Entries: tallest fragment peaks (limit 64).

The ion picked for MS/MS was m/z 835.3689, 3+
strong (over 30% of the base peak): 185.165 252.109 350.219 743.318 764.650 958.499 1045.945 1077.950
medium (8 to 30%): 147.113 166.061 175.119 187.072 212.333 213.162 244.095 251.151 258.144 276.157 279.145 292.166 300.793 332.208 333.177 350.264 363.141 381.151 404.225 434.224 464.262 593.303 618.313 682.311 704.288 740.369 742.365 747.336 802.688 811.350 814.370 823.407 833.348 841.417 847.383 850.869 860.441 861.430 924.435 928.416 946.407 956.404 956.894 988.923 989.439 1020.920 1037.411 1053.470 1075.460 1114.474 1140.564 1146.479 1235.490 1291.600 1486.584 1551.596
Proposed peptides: {"VIHNEFTLGEEC(cam)ELETM(ox)TGEK and a sodium ion in place of a proton (+21.982 Da), position not fixed by the fragments": "90%"}
Taxon: Rattus norvegicus | Precursor neutral mass: 2503.085 Da
Interpreted peaks: 147.113 = y1, 185.165 = a2, 187.072 = internal GE, 213.162 = b2, 244.095 = internal NE, 251.151 = internal IH, 252.109 = internal HN, 258.144 = y2-H2O, 276.157 = y2, 332.208 = b3-H2O, 333.177 = y3, 350.219 = b3, 363.141 = internal HNE-H2O, 381.151 = internal HNE, 434.224 = y4, 464.262 = b4, 593.303 = b5, 618.313 = y6-CH4SO, 682.311 = y6, 740.369 = b6, 764.650 = y19(3+), 811.350 = y7, 823.407 = b7-H2O, 841.417 = b7, 847.383 = b14(2+), 860.441 = y8-CH4SO, 924.435 = y8, 956.404 = y16(2+), 988.923 = y17-CH4SO(2+), 1020.920 = y17(2+), 1045.945 = y18-CH4SO(2+), 1075.460 = y9, 1077.950 = y18(2+), 1114.474 = y19-CH4SO(2+), 1140.564 = b10, 1146.479 = y19(2+), 1235.490 = y10

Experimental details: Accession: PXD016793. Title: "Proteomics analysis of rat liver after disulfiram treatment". The material is from Rattus norvegicus. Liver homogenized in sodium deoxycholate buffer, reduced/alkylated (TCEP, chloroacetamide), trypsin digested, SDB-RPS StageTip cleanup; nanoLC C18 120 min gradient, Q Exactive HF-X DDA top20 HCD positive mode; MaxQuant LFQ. Experimental condition: strain: Sprague-Dawley; material: liver; treatment: disulfiram; dose: 100 mg/kg body weight; medium: standard diet; time: 12 weeks. Enzyme used for proteolysis: trypsin. Fragmentation technique: HCD.